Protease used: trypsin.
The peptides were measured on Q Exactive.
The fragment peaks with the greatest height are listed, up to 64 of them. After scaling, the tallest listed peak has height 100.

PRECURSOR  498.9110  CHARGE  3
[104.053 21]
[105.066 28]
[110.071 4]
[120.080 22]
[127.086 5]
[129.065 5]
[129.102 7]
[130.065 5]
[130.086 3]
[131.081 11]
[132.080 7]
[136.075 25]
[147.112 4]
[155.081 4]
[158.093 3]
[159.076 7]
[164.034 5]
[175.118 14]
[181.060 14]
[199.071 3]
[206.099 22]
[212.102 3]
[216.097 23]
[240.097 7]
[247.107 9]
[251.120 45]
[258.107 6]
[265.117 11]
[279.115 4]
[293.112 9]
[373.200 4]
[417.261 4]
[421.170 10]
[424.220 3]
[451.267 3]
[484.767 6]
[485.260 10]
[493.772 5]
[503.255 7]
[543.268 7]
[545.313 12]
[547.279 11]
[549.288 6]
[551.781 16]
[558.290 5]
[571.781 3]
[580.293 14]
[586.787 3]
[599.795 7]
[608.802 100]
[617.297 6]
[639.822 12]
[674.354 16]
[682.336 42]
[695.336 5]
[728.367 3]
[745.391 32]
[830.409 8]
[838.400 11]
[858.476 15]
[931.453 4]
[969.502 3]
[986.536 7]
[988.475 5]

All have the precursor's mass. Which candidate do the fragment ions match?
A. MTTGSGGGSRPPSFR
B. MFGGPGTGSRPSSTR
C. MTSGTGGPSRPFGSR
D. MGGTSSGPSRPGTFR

B.

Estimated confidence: 99%
Peak identities:
| m/z | ion |
|---|---|
| 608.80 | y13^2+ |
| 251.12 | a2 |
| 682.34 | y14^2+ |
| 120.08 | immonium F |
| 104.05 | immonium M |
| 551.78 | y11^2+ |
| 580.29 | y12^2+ |
| 175.12 | y1 |
| 131.08 | int GT-CO |
| 547.28 | y5 |
| 830.41 | y8-NH3 |
| 543.27 | y11-NH3^2+ |
| 503.26 | y10^2+ |
| 159.08 | int GT |
| 599.80 | y13-H2O^2+ |
| 127.09 | int GP-CO |
| 988.48 | y10-NH3 |
| 155.08 | int GP |
| 279.12 | b2 |
| 931.45 | y9-NH3 |
| 424.22 | y8^2+ |
| 212.10 | int GGP |
| 571.78 | y12-NH3^2+ |
| 158.09 | y1-NH3 |
Another precursor seems to contribute: SQYEQLAEQNRK (3+), giving y1 147.11, b2 216.10, y4 545.31, y5 674.35, y6 745.39, y7 858.48, y8 986.54